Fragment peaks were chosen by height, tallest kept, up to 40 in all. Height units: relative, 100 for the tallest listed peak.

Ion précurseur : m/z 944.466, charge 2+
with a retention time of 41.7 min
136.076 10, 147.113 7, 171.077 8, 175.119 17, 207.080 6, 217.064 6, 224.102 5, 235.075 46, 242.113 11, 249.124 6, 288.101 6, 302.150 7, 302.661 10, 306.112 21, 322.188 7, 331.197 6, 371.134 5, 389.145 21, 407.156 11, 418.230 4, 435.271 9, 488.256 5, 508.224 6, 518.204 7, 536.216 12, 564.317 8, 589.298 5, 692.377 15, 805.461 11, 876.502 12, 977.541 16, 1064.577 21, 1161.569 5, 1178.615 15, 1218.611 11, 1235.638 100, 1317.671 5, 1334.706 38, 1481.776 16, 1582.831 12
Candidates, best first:
1) M(ox)SATFVGNSTAIQELFR 99%
Mods: oxidation on M1; Chemical formula: C82H130N22O27S; Intensity explained: 86%; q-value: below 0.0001
Peak annotations:
| m/z | ion |
|---|---|
| 1235.638 | y11+ |
| 235.075 | b2+ |
| 1334.706 | y12+ |
| 389.145 | b4-H2O+ |
| 306.112 | b3+ |
| 1064.577 | y9+ |
| 175.119 | y1+ |
| 1481.776 | y13+ |
| 977.541 | y8+ |
| 692.377 | y5+ |
| 1178.615 | y10+ |
| 1582.831 | y14+ |
| 536.216 | b5-H2O+ |
| 876.502 | y7+ |
| 1218.611 | y11-NH3+ |
| 242.113 | b3-CH4SO+ |
| 805.461 | y6+ |
| 407.156 | b4+ |
| 435.271 | y3+ |
| 564.317 | y4+ |
| 171.077 | b2-CH4SO+ |
| 322.188 | y2+ |
| 288.101 | b3-H2O+ |
| 249.124 | internal TF |
| 207.080 | a2+ |
| 217.064 | b2-H2O+ |
| 589.298 | b6-CH4SO+ |
| 1317.671 | y12-NH3+ |

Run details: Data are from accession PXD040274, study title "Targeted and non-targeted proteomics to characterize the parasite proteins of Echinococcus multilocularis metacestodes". The biological source of the sample is Echinococcus multilocularis. Recorded for this sample: material: metacestode vesicle tissue; method: nanoLC C18, Q Exactive, data-dependent label-free. Protein digestion was performed with trypsin. The peptide ions were fragmented by HCD.